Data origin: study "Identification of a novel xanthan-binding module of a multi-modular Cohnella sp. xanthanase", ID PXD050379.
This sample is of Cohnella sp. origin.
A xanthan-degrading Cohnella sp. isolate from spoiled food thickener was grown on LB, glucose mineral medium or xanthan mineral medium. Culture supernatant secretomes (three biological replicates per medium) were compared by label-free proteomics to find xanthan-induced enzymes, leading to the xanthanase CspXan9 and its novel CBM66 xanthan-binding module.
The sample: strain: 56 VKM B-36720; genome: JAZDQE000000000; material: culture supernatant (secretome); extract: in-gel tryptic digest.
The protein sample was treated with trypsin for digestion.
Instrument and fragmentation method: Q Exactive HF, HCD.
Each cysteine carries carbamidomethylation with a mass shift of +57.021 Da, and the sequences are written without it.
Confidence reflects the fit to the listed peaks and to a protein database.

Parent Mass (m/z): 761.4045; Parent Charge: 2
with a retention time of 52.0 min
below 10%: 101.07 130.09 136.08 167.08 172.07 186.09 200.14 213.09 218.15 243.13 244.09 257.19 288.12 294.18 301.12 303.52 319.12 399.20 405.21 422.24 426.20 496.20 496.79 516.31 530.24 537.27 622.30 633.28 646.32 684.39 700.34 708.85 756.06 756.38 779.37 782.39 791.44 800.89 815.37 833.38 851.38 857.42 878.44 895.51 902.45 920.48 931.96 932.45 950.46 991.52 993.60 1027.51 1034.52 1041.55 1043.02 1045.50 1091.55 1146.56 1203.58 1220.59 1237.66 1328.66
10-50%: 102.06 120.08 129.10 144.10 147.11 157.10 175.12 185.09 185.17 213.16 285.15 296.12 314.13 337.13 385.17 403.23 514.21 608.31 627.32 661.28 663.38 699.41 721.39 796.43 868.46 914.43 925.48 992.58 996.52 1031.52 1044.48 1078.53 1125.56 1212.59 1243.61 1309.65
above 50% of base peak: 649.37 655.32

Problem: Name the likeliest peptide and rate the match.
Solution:
  VIPSEAEFPYTIR - 99%

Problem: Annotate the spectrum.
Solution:
Imm-E	102.06
Imm-F	120.08
Imm-Y	136.08
y(1)	175.12
a(2)	185.17
b(2)	213.16
int. SEA	288.12
int. PSE-18	296.12
int. PSE	314.13
int. PSEA	385.17
int. PSEAE	514.21
y(11)-18(2+)	646.32
y(5)	649.37
y(11)(2+)	655.32
int. PSEAEF	661.28
y(6)	796.43
y(7)	925.48
y(8)	996.52
y(9)	1125.56
y(10)	1212.59
y(11)	1309.65

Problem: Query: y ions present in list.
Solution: y1, y5, y6, y7, y8, y9, y10 and y11.

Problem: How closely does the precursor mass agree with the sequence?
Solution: The calculated value is m/z 761.4010, and the resulting error is +4.6 ppm.

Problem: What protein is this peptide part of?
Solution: Polyribonucleotide nucleotidyltransferase (pnp, A0ABT6TIN8, Cohnella hashimotonis), residues 413 to 425.